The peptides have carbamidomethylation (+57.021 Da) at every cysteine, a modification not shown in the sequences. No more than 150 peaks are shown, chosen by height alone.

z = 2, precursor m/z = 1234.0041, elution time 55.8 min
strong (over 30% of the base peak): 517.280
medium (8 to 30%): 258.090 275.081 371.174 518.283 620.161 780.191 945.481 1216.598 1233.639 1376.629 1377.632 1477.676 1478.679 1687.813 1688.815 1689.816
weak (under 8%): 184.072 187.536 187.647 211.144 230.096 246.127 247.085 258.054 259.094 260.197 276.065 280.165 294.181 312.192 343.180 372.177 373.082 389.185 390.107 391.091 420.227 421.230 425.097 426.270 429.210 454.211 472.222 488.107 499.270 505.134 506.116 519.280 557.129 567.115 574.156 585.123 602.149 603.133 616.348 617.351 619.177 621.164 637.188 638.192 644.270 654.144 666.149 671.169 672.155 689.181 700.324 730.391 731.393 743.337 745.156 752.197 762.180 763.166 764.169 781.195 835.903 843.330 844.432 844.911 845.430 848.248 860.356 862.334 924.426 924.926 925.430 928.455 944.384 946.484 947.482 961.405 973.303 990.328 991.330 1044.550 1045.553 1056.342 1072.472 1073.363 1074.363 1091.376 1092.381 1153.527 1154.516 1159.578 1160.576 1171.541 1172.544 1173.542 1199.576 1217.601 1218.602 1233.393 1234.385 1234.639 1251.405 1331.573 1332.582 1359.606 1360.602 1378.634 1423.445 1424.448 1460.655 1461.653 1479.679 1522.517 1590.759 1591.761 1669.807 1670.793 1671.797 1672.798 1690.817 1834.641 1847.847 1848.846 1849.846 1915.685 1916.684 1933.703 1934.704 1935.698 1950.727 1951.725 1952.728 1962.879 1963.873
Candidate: NCDDDCPLTCGDVTNNVPCIK (prob. 99%)
Elemental formula: C96H155N29O39S4
Calculated monoisotopic mass: 2465.9920 Da
Backbone bonds with an ion: 18 of 20
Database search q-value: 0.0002
Taxon: Porites lobata
Measured neutral mass: 2465.994 Da
Stretches of unproven order: N1-C2, I20-K21
Peak annotations: 211.14 internal-PL, 230.10 internal-CP-CO, 247.09 a2, 258.05 b2-NH3, 258.09 internal-CP, 259.09 internal-CP+i, 260.20 y2, 275.08 b2, 276.07 internal-CD, 294.18 internal-PLT-H2O, 312.19 internal-PLT, 371.17 internal-CPL, 372.18 internal-CPL+i, 373.08 b3-NH3, 390.11 b3, 391.09 internal-CDD, 420.23 y3, 421.23 y3+i, 429.21 internal-VTNN, 472.22 internal-CPLT, 488.11 b4-NH3, 499.27 y4-H2O, 505.13 b4, 506.12 internal-CDDD, 517.28 y4, 518.28 y4+i, 602.15 b5-H2O, 603.13 b5-NH3, 616.35 y5, 617.35 y5+i, 620.16 b5, 621.16 b5+i, 644.27 internal-PLTCGD, 730.39 y6, 731.39 y6+i, 752.20 a6, 762.18 b6-H2O, 763.17 b6-NH3, 764.17 b6-NH3+i, 780.19 b6, 781.20 b6+i, 835.90 y15-NH3²⁺, 844.43 y7, 845.43 y7+i, 924.43 y16²⁺, 924.93 y16²⁺+i, 925.43 y16²⁺+2i, 928.46 y8-NH3, 945.48 y8, 946.48 y8+i, 947.48 y8+2i, 973.30 b8-NH3, 990.33 b8, 991.33 b8+i, 1044.55 y9, 1045.55 y9+i, 1073.36 b9-H2O, 1074.36 b9-H2O+i, 1091.38 b9, 1092.38 b9+i, 1159.58 y10, 1160.58 y10+i, 1199.58 y11-NH3, 1216.60 y11, 1217.60 y11+i, 1218.60 y11+2i, 1251.41 b10, 1359.61 y12-NH3, 1360.60 y12-NH3+i, 1376.63 y12, 1377.63 y12+i, 1378.63 y12+2i, 1423.45 b12, 1424.45 b12+i, 1460.66 y13-NH3, 1461.65 y13-NH3+i, 1477.68 y13, 1478.68 y13+i, 1479.68 y13+2i, 1522.52 b13, 1590.76 y14, 1591.76 y14+i, 1669.81 y15-H2O, 1670.79 y15-NH3, 1671.80 y15-NH3+i, 1672.80 y15-NH3+2i, 1687.81 y15, 1688.82 y15+i, 1689.82 y15+2i, 1690.82 y15+3i, 1834.64 b16-NH3, 1847.85 y16, 1848.85 y16+i, 1849.85 y16+2i, 1933.70 b17-NH3, 1934.70 b17-NH3+i, 1935.70 b17-NH3+2i, 1950.73 b17, 1951.73 b17+i, 1952.73 b17+2i, 1962.88 y17, 1963.87 y17+i

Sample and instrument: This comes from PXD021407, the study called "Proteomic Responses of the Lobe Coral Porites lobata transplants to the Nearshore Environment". The sample was taken from Porites lobata. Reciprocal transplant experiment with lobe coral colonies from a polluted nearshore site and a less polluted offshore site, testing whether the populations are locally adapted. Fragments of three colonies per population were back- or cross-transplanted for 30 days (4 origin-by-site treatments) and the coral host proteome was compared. Coral host S9 fraction in 6 M urea, centrifuged to remove zooxanthellae; reduced, alkylated, trypsin-digested; nanoLC C18 (5-35% acetonitrile, 90 min) on Q Exactive, top-20 DDA, triplicate injections, QC every 5th injection. Recorded for this sample: material: coral fragment; extract: host S9 post-mitochondrial protein fraction, tryptic digest. Digestion of the proteins employed trypsin. Run on Q Exactive, fragmented with HCD.